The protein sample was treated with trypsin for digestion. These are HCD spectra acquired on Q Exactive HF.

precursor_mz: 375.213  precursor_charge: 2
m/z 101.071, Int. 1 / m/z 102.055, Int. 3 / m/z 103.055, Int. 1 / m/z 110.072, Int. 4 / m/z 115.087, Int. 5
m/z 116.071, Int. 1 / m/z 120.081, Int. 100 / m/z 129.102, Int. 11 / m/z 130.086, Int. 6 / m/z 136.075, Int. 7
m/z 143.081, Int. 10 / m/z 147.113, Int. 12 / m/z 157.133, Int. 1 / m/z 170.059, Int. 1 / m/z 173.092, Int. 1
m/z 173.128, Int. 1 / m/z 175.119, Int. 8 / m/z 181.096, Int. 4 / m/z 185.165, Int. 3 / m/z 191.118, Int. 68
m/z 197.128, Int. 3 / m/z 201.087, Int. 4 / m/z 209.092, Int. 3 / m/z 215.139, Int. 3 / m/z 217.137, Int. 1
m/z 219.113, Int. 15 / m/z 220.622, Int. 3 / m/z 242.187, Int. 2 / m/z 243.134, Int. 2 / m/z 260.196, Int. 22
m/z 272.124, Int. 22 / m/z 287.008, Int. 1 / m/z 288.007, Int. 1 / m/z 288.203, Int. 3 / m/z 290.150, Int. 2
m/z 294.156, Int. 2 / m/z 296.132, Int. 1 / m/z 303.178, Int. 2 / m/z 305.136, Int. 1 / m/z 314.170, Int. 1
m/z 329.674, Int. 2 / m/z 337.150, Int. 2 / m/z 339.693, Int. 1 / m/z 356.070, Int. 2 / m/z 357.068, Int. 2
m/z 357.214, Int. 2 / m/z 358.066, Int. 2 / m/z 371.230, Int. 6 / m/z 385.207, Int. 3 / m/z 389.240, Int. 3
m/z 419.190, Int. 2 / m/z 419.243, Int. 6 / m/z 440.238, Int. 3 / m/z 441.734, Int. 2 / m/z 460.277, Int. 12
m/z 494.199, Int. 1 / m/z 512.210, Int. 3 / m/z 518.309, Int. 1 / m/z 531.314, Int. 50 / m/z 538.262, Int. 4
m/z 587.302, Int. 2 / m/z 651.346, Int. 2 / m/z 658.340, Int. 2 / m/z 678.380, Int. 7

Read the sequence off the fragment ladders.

Precursor neutral mass is 748.411 Da (m/z 375.213, charge state 2+).

From a start of water plus a proton (19.018), the y ions read from the C-terminal end:
y1 147.113: +128.095 = K
y2 260.196: +113.083 = L/I
y3 389.240: +129.044 = E
y4 460.277: +71.037 = A
y5 531.314: +71.037 = A
y6 678.380: +147.066 = F
Remainder from the last y ion to MH+: 71.04 = A

b-ion ladder, read starting at the N-terminus, from a single proton (1.007):
b2 219.113: +218.106 = a gap that fits A + F (order open)
b3 290.150: +71.037 = A

The matched peptide is AFAAELK, calculated mass 748.412 Da. Telling L from I takes more than these masses.

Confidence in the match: very high, 99%
Ions assigned: imm E 102.055, internal-AA-CO 115.087, imm F 120.081, y1-H2O 129.102, y1-NH3 130.086, internal-AA 143.081, y1 147.113, internal-AE-CO 173.092, a2 191.118, internal-AE 201.087, internal-EL-CO 215.139, b2 219.113, y2-H2O 242.187, internal-EL 243.134, y2 260.196, internal-AAE 272.124, b3 290.150, internal-AEL 314.170, y6++ 339.693, y3-H2O 371.230, internal-AAEL 385.207, y3 389.240, internal-FAAE 419.190, y4 460.277, y5 531.314, y6 678.380